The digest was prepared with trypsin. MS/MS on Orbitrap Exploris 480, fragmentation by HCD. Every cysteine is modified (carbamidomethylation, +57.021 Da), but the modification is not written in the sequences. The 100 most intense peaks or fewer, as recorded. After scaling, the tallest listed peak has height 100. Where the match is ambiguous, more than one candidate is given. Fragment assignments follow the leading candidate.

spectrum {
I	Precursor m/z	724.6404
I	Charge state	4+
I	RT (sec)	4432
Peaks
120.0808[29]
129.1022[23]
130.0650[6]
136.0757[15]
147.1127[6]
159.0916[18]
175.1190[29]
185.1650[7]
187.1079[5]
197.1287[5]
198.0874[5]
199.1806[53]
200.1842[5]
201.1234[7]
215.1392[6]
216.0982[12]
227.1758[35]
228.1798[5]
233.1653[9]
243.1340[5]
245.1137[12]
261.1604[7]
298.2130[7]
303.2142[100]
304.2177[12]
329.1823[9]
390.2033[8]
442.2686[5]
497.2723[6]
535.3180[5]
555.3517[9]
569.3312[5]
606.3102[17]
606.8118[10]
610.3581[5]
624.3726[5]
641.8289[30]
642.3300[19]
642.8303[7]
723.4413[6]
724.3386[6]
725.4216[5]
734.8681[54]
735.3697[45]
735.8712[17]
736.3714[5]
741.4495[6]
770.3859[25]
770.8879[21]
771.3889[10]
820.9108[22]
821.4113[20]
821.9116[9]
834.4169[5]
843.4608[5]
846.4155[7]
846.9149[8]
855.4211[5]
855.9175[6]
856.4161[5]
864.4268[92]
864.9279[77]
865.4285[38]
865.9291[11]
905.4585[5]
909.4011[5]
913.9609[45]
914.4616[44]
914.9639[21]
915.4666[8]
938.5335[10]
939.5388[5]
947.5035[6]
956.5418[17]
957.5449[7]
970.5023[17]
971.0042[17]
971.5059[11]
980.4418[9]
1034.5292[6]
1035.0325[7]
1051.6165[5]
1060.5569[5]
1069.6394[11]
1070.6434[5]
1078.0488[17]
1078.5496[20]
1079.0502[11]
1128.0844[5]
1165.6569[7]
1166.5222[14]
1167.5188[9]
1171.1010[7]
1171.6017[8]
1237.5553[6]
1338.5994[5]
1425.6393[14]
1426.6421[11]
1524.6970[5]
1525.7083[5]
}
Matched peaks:
120.0808: Imm-F
159.0916: Imm-W
175.1190: y(1)
187.1079: internal SV
198.0874: internal SQ-H2O
199.1806: a(2)
200.1842: a(2) isotope
201.1234: internal LS
216.0982: internal SQ
227.1758: b(2)
228.1798: b(2) isotope
298.2130: b(3)
303.2142: y(2)
304.2177: y(2) isotope
329.1823: internal SQL
442.2686: b(5)
555.3517: b(6)
606.3102: y(11)++
606.8118: y(11)++ isotope
624.3726: b(7)-H2O
641.8289: y(12)++
642.3300: y(12)++ isotope
642.8303: y(12)++ 2nd isotope
734.8681: y(13)++
735.3697: y(13)++ isotope
735.8712: y(13)++ 2nd isotope
736.3714: y(13)++ 3rd isotope
741.4495: b(8)
770.3859: y(14)++
770.8879: y(14)++ isotope
771.3889: y(14)++ 2nd isotope
820.9108: y(15)++
821.4113: y(15)++ isotope
821.9116: y(15)++ 2nd isotope
855.4211: y(16)-H2O++
855.9175: y(16)-NH3++
856.4161: y(16)-NH3++ isotope
864.4268: y(16)++
864.9279: y(16)++ isotope
865.4285: y(16)++ 2nd isotope
865.9291: y(16)++ 3rd isotope
913.9609: y(17)++
914.4616: y(17)++ isotope
914.9639: y(17)++ 2nd isotope
915.4666: y(17)++ 3rd isotope
938.5335: b(10)-H2O
939.5388: b(10)-H2O isotope
956.5418: b(10)
957.5449: b(10) isotope
970.5023: y(18)++
971.0042: y(18)++ isotope
971.5059: y(18)++ 2nd isotope
1034.5292: y(19)++
1035.0325: y(19)++ isotope
1051.6165: b(11)-H2O
1078.0488: y(20)++
1078.5496: y(20)++ isotope
1079.0502: y(20)++ 2nd isotope
1171.1010: y(22)++
1171.6017: y(22)++ isotope
Suggested sequence: LLASGLSVSQLVSTAWASASTFRGSDKR
P(correct): 99%
Close rivals: n/a
Modifications: none
Elemental formula: C126H207N37O41
Calculated mass: 2894.5250 Da
Precursor error: +2.6 ppm
Explained intensity: 80%
Backbone bonds with an ion: 16 of 27
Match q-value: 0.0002